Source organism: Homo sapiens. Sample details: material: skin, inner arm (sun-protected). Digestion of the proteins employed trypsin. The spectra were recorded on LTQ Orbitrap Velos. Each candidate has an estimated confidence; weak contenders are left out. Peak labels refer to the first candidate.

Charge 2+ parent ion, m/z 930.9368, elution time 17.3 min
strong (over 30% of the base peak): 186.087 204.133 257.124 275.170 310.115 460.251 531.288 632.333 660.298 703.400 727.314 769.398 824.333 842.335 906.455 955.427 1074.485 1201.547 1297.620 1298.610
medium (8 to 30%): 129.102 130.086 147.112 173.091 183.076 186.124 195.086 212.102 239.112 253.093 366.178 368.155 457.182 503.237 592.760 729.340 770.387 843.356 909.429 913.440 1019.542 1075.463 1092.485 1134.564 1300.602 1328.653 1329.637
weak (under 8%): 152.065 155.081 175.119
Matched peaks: 129.102 y1-H2O, 130.086 y1-NH3, 147.112 y1, 173.091 a2, 183.076 b2-H2O, 186.087 internal GQ, 186.124 y2-H2O, 195.086 internal GH, 204.133 y2, 239.112 internal HT, 253.093 internal HD, 257.124 internal AGQ, 275.170 y3, 310.115 internal GHD, 366.178 internal HDI, 368.155 b4-H2O, 457.182 internal FGHD, 460.251 y5, 503.237 internal HDIH, 531.288 y6, 632.333 y7, 727.314 b7, 769.398 y8, 824.333 b8-H2O, 842.335 b8, 906.455 y9, 955.427 b9, 1019.542 y10, 1074.485 b10-H2O, 1075.463 b10-NH3, 1092.485 b10, 1134.564 y11, 1328.653 y13
Candidate sequences:
1. EAGQFGHDIHHTAGQAGK | 99%
Explained intensity: 73%
Bonds covered: 11 of 17
From protein: Suprabasin (SBSN, Q6UWP8)
Protein positions: 418-435
Order taken from the database: E1-F5, G6-H7, G14-Q15